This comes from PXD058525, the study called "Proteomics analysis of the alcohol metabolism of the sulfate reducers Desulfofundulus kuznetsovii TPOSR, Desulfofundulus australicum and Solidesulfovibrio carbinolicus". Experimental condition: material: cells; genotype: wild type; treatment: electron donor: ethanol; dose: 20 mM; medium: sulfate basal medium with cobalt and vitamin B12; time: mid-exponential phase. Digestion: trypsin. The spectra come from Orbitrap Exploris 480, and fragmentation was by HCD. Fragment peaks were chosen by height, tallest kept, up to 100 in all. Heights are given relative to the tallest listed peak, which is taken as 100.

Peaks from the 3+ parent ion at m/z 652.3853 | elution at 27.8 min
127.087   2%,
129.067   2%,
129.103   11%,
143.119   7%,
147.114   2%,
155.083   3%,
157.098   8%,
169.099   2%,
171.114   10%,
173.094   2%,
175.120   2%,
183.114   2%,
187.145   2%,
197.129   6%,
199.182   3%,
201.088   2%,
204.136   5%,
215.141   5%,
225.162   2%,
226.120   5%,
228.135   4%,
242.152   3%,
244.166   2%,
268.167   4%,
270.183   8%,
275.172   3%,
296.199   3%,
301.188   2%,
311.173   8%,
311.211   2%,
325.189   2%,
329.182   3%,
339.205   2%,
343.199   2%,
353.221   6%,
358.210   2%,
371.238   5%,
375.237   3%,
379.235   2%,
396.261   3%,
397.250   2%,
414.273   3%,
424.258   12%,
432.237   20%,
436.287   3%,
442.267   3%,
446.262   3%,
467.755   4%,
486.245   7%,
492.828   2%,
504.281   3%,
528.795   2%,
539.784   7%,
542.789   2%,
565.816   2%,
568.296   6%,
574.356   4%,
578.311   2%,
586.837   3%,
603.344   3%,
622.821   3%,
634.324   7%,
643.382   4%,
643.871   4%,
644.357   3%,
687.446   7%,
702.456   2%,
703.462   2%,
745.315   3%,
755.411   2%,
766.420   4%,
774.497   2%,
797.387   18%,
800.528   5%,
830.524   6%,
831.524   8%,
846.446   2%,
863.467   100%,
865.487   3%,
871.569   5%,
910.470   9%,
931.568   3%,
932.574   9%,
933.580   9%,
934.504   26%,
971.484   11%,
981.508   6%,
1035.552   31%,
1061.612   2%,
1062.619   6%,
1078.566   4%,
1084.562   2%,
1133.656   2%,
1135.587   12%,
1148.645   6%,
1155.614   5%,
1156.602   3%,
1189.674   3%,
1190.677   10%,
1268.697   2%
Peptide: IIGRDAETDLALLKIEGK
Match confidence: 0.90
Modifications: none
Calculated monoisotopic mass: 1954.1099 Da
Explained intensity: 14%
Bonds covered: 9 of 17
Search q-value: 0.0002
Source protein: Probable periplasmic serine endoprotease DegP-like (C3Y92_07075, A0A4P6HKI1)
Residues: 138-155
Measured neutral mass: 1954.134 Da
Identified fragments:
m/z 129.103: y1-H2O
m/z 147.114: y1
m/z 199.182: a2
m/z 204.136: y2
m/z 436.287: y8^2
m/z 446.262: y4
m/z 486.245: b9^2
m/z 492.828: y9^2
m/z 542.789: b10^2
m/z 574.356: y5
m/z 578.311: b11^2
m/z 687.446: y6
m/z 755.411: b7
m/z 800.528: y7
m/z 871.569: y8
m/z 971.484: b9
m/z 1084.562: b10
m/z 1155.614: b11
m/z 1268.697: b12
Probable co-eluting peptide: AVGPALYFENPK (2+, m/z 653.35): b2 171.114, b3 228.135, y2 244.166, b4 325.189, y3 358.210, y5 634.324, y6 797.387, y7 910.470, y8 981.508, y9 1078.566, y10 1135.587